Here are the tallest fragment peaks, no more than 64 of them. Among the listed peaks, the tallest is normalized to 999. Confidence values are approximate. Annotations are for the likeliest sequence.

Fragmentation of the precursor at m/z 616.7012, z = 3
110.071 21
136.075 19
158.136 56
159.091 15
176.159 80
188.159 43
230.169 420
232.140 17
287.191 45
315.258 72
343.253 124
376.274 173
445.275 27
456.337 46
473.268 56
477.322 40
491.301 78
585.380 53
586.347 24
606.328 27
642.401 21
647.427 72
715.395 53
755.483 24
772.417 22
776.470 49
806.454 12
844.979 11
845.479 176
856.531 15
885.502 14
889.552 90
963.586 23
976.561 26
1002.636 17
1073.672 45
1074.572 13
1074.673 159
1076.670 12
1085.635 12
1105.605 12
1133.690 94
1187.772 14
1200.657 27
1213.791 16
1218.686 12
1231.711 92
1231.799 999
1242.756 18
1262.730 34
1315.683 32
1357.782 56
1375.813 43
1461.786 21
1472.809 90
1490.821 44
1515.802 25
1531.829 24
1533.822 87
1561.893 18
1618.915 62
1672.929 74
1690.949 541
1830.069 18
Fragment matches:
376.274: y1 +K[TMT6plex]
491.301: y2 +D
606.328: y3 +D
963.586: y4 +K[TMT6plex]
1076.670: y5 +L
1133.690: y6 +G
1262.730: y7 +E
1375.813: y8 +L
1561.893: y9 +W
287.191: b1 +[TMT6plex]-G
473.268: b2 +W
586.347: b3 +L
715.395: b4 +E
772.417: b5 +G
885.502: b6 +L
1242.756: b7 +K[TMT6plex]
1357.782: b8 +D
1472.809: b9 +D
445.275: a2
159.091: imm. W
230.169: tag ion
Ranked matches:
1) [TMT6plex]-GWLEGLK[TMT6plex]DDK[TMT6plex] | 0.99
Bond coverage: 9 of 9 | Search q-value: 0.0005 | Taxon: Nematostella vectensis | Measured neutral mass: 1847.082 Da

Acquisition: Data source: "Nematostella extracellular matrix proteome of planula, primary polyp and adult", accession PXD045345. organism=Nematostella vectensis. Sample details: material: decellularized mesoglea (extracellular matrix). Digestion: trypsin. Note that the instrument was Q Exactive.